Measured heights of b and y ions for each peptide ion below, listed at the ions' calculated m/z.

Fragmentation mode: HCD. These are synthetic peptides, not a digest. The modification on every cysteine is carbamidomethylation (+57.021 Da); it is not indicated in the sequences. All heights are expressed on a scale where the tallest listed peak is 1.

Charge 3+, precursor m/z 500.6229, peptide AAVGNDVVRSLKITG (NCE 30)
[143.081,0.26] [b2] [177.087,0.12] [y2] [242.150,0.05] [b3] [290.171,0.05] [y3] [418.266,0.04] [y4] [437.279,0.02] [y8^2+] [486.814,0.04] [y9^2+] [544.327,0.04] [y10^2+]
[601.349,0.15] [y11^2+] [618.382,0.01] [y6] [629.859,1.00] [y12^2+] [679.394,0.49] [y13^2+] [714.912,0.08] [y14^2+] [774.483,0.03] [y7] [873.552,0.03] [y8] [972.620,0.02] [y9]

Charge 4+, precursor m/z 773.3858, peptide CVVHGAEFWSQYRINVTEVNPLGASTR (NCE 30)
[175.119,0.08] [y1] [260.106,0.03] [b2] [351.201,0.42] [y7^2+] [363.199,0.02] [y3] [408.222,0.08] [y8^2+] [434.236,0.06] [y4] [491.257,0.58] [y5] [496.234,0.03] [b4]
[543.745,0.03] [b9^2+] [553.255,0.03] [b5] [604.341,0.15] [y6] [624.292,0.03] [b6] [649.649,0.03] [b16^3+] [701.394,1.00] [y7] [726.346,0.03] [b18^3+] [753.335,0.10] [b7]
[810.872,0.03] [b13^2+] [815.437,0.31] [y8] [867.414,0.13] [b14^2+] [900.403,0.18] [b8] [924.436,0.21] [b15^2+] [944.479,0.06] [y25^3+] [973.970,0.31] [b16^2+] [1024.494,0.15] [b17^2+]
[1043.548,0.06] [y10] [1089.015,0.53] [b18^2+] [1138.549,0.13] [b19^2+] [1195.571,0.24] [b20^2+]

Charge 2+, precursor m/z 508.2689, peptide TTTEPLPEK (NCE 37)
[147.113,0.12] [y1] [203.103,0.23] [b2] [276.155,0.08] [y2] [292.176,0.03] [y5^2+] [373.208,1.00] [y3] [486.292,0.06] [y4] [583.345,0.40] [y5] [712.388,0.04] [y6]
[813.435,0.15] [y7] [914.483,0.02] [y8]

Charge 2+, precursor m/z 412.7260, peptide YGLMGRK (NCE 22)
[147.113,0.06] [y1] [221.092,0.57] [b2] [246.142,0.02] [y4^2+] [302.684,0.60] [y5^2+] [331.194,0.74] [y6^2+] [334.176,0.32] [b3] [360.235,0.42] [y3] [491.276,1.00] [y4]
[604.360,0.54] [y5] [661.381,0.97] [y6] [678.339,0.07] [b6]

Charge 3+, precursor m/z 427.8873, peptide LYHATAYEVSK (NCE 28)
[147.113,0.60] [y1] [234.145,0.93] [y2] [277.155,0.02] [b2] [293.653,0.08] [b5^2+] [313.163,0.25] [y5^2+] [333.213,0.75] [y3] [414.214,0.26] [b3] [462.256,1.00] [y4]
[485.251,0.18] [b4] [503.254,0.34] [y9^2+] [584.785,0.67] [y10^2+] [586.298,0.22] [b5] [625.319,0.56] [y5] [657.336,0.49] [b6] [696.356,0.19] [y6] [797.404,0.10] [y7]
[820.399,0.13] [b7] [868.441,0.47] [y8] [949.441,0.07] [b8]

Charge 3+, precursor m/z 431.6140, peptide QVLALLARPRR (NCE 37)
[175.119,1.00] [y1] [214.640,0.02] [y3^2+] [228.134,0.05] [b2] [328.209,0.06] [y5^2+] [384.751,0.15] [y6^2+] [428.273,0.11] [y3] [433.285,0.13] [b8^2+] [441.293,0.25] [y7^2+]
[476.812,0.51] [y8^2+] [525.340,0.37] [b5] [533.354,0.48] [y9^2+] [559.861,0.02] [b10^2+] [582.888,0.05] [y10^2+] [638.424,0.05] [b6] [709.461,0.04] [b7]

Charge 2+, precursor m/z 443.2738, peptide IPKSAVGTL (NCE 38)
[132.102,1.00] [y1] [211.144,0.14] [b2] [233.150,0.39] [y2] [290.171,0.06] [y3] [327.203,0.02] [b7^2+] [339.239,0.06] [b3] [377.727,0.21] [b8^2+] [386.732,0.03] [y8^2+]
[389.239,0.02] [y4] [426.271,0.05] [b4] [460.277,0.02] [y5] [497.308,0.14] [b5] [547.309,0.02] [y6] [596.377,0.16] [b6] [653.398,0.17] [b7] [675.404,0.12] [y7]
[754.446,0.25] [b8] [772.456,0.26] [y8]

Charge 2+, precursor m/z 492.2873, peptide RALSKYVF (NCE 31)
[166.086,0.16] [y1] [265.155,0.29] [y2] [278.682,0.02] [b5^2+] [341.230,0.05] [b3] [360.214,0.37] [b6^2+] [409.748,1.00] [b7^2+] [428.262,0.08] [b4] [556.357,0.56] [b5]
[719.420,0.49] [b6] [818.488,0.07] [b7]

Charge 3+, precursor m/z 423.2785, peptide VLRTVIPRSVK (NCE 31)
[147.113,0.13] [y1] [213.160,0.03] [b2] [235.658,0.03] [b4^2+] [285.192,0.05] [b5^2+] [293.687,0.14] [y5^2+] [333.213,0.02] [y3] [350.229,0.03] [y6^2+] [369.261,0.03] [b3]
[450.287,0.01] [y8^2+] [468.311,0.12] [b8^2+] [470.309,0.15] [b4] [489.314,0.02] [y4] [511.827,0.28] [b9^2+] [528.338,0.05] [y9^2+] [561.361,0.24] [b10^2+] [569.377,0.89] [b5]
[584.880,0.37] [y10^2+] [586.367,1.00] [y5] [682.461,0.12] [b6] [699.451,0.07] [y6]

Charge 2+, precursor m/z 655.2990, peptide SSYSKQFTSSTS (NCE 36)
[106.050,0.20] [y1] [175.071,0.39] [b2] [207.098,1.00] [y2] [294.130,0.06] [y3] [338.135,0.16] [b3] [425.167,0.18] [b4] [465.222,0.06] [b8^2+] [482.209,0.09] [y5]
[553.262,0.13] [b5] [629.278,0.06] [y6] [681.320,0.54] [b6] [828.389,0.36] [b7] [885.431,0.11] [y8] [929.436,0.19] [b8] [972.463,0.13] [y9] [1016.468,0.10] [b9]
[1135.527,0.05] [y10]

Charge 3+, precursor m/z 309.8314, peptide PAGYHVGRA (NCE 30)
[169.097,0.05] [b2] [226.119,0.17] [b3] [270.156,0.85] [y5^2+] [303.178,0.66] [y3] [351.688,0.09] [y6^2+] [380.198,0.33] [y7^2+] [389.182,0.06] [b4] [402.246,1.00] [y4]
[415.717,0.15] [y8^2+] [539.305,0.47] [y5] [702.368,0.05] [y6]

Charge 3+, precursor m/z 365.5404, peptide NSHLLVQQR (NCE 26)
[175.119,0.30] [y1] [216.122,0.03] [y3^2+] [265.656,0.05] [y4^2+] [283.158,0.02] [b5^2+] [303.178,0.44] [y2] [339.141,0.19] [b3] [431.236,1.00] [y3] [452.225,0.37] [b4]
[490.785,0.06] [y8^2+] [530.305,0.26] [y4] [565.309,0.35] [b5] [643.389,0.13] [y5] [664.378,0.03] [b6] [756.473,0.14] [y6]

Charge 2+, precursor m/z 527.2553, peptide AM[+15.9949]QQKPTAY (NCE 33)
[182.081,1.00] [y1] [219.080,0.26] [b2] [253.118,0.13] [y2] [347.138,0.16] [b3] [436.718,0.11] [b8^2+] [451.219,0.31] [y4] [475.197,0.10] [b4] [491.737,0.10] [y8^2+]
[579.314,0.25] [y5] [603.292,0.05] [b5] [707.372,0.08] [y6] [801.392,0.13] [b7] [835.431,0.20] [y7] [872.429,0.20] [b8]